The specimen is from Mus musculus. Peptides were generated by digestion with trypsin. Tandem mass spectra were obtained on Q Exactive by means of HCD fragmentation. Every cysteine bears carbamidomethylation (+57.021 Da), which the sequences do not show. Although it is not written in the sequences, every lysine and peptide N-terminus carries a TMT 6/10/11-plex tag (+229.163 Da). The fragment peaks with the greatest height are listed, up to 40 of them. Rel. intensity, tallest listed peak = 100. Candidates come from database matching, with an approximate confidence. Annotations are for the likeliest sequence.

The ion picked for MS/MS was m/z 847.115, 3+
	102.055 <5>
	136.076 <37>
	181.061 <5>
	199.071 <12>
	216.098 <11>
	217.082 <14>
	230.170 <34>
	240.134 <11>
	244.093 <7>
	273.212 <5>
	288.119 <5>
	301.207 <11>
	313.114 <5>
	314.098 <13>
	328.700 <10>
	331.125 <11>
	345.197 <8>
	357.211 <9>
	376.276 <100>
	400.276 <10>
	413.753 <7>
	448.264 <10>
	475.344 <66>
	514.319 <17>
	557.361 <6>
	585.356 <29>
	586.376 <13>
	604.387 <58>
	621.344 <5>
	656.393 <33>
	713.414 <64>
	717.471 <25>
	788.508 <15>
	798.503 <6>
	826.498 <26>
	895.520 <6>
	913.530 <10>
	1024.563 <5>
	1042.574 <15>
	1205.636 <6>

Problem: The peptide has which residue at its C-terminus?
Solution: K, that is, lysine.

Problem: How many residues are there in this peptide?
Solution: Its length is 20 residues.

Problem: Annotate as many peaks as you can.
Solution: 376.276: y1 +K; 475.344: y2 +V; 604.387: y3 +E; 717.471: y4 +I; 788.508: y5 +A; 301.207: b1 +A; 400.276: b2 +V; 514.319: b3 +N; 585.356: b4 +A; 656.393: b5 +A; 713.414: b6 +G; 826.498: b7 +L; 913.530: b8 +S; 1042.574: b9 +E; 1205.636: b10 +Y; 586.376: y3-H2O; 895.520: b8-H2O; 1024.563: b9-H2O; 273.212: a1; 557.361: a4; 798.503: a7; 199.071: int. SE-H2O; 216.098: int. SQ; 217.082: int. SE; 244.093: int. QD; 288.119: int. SEA; 313.114: int. SQD-H2O; 331.125: int. SQD; 102.055: imm(E); 136.076: imm(Y); 230.170: whole tag

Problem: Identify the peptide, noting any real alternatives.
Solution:
1) AVNAAGLSEYSQDSEAIEVK	very strong, 99%

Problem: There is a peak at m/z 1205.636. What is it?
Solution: Identity of m/z 1205.636: b10 - the first 10 residues (AVNAAGLSEY), charge 1+.

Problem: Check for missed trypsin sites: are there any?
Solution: It has none.